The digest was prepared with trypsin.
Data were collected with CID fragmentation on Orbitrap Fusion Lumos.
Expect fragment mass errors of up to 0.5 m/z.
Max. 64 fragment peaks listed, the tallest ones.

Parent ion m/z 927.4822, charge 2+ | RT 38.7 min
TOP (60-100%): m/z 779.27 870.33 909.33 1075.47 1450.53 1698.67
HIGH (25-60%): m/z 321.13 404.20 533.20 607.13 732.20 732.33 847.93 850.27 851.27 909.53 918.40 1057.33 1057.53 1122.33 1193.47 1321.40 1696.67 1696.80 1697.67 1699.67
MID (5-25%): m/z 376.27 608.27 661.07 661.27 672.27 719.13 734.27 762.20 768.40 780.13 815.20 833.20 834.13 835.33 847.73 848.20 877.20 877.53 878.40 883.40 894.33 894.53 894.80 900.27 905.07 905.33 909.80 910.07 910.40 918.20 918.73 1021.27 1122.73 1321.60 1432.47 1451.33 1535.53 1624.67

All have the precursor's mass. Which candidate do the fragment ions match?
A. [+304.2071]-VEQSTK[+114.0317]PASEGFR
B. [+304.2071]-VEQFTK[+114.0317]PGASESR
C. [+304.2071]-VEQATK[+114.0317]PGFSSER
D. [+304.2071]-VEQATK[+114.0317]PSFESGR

D
The b and y ion matches total 6 for A, 8 for B, 12 for C and 14 for D.

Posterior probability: 90%
Peak annotations: y7 (779.27), y12 (1450.53), b6 (1075.47), b1 (404.20), b6-H2O (1057.53), y9 (1122.33), y11 (1321.40), y10 (1193.47), b4 (732.20), precursor-H2O²⁺ (918.40), b2 (533.20), b3 (661.27), y8 (1021.27), b10 (1535.53), y7-NH3 (762.20), a1 (376.27), y7 isotope (780.13), y12-H2O (1432.47), b10²⁺ (768.40)